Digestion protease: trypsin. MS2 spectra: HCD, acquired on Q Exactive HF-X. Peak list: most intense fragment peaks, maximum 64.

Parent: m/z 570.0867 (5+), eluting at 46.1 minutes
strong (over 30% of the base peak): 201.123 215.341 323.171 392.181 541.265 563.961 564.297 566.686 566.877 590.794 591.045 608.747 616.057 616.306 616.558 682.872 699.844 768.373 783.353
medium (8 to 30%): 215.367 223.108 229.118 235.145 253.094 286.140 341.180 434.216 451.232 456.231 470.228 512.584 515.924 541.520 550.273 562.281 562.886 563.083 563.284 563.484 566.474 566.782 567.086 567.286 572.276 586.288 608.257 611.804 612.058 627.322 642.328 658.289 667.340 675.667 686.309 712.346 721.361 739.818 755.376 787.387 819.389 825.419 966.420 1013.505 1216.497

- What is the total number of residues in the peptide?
  25 residues long.

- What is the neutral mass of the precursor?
  That works out to 2845.397 Da: (m/z − 1.00728) × 5.

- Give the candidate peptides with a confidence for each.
  QGTVTPTHYNVIHDTTGLKPDHMQR (99%)

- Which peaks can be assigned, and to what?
  783.353 -> y(6) | 590.794 -> b(11)-H2O++ | 392.181 -> y(6)++ | 566.686 -> precursor-NH3^5 | 699.844 -> y(12)++ | 541.265 -> b(10)-H2O++ | 768.373 -> y(13)++ | 201.123 -> int(TV) | 566.474 -> precursor-H2O^5 | 512.584 -> y(13)+++ | 286.140 -> y(4)++ | 341.180 -> int(KPD) | 675.667 -> y(17)+++ | 567.286 -> b(6)-NH3 | 642.328 -> y(11)++ | 721.361 -> y(18)+++ | 434.216 -> y(3) | 470.228 -> b(5)-NH3 | 787.387 -> y(20)+++ | 686.309 -> y(5) | 550.273 -> b(10)++ | 253.094 -> int(HD) | 667.340 -> b(7)-H2O | 456.231 -> y(7)++

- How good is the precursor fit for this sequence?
  The mass error is +1.5 ppm, as the calculated m/z is 570.0859.